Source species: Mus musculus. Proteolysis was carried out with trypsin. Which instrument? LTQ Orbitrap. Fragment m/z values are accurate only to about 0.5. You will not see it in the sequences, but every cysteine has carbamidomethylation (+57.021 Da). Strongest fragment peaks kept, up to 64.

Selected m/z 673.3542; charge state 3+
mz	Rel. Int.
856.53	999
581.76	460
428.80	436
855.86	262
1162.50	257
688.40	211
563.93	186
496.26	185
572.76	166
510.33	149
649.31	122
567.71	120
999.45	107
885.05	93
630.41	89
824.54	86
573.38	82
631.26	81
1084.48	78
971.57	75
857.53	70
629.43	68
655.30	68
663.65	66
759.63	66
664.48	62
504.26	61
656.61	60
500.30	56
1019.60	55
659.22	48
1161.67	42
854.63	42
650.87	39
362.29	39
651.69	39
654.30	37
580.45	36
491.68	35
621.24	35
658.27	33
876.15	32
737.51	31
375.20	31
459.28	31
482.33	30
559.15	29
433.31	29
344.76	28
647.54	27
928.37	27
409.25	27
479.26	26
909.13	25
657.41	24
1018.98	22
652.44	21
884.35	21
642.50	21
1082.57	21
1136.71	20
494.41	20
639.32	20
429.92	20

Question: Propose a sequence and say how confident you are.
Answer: SNCK(+6.02)PSTFAYPAPLEVPK(+6.02)
Assignment confidence: secure

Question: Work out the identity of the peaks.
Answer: 688.40 y6, 344.76 y6(2+), 856.53 y8, 428.80 y8(2+), 1019.60 y9, 510.33 y9(2+), 909.13 y16(2+), 496.26 b4, 928.37 b8, 999.45 b9, 500.30 b9(2+), 1162.50 b10, 581.76 b10(2+), 630.41 b11(2+), 885.05 b16(2+), 572.76 b10-H2O(2+), 573.38 y5-H2O or b10-NH3(2+), 857.53 y8 isotope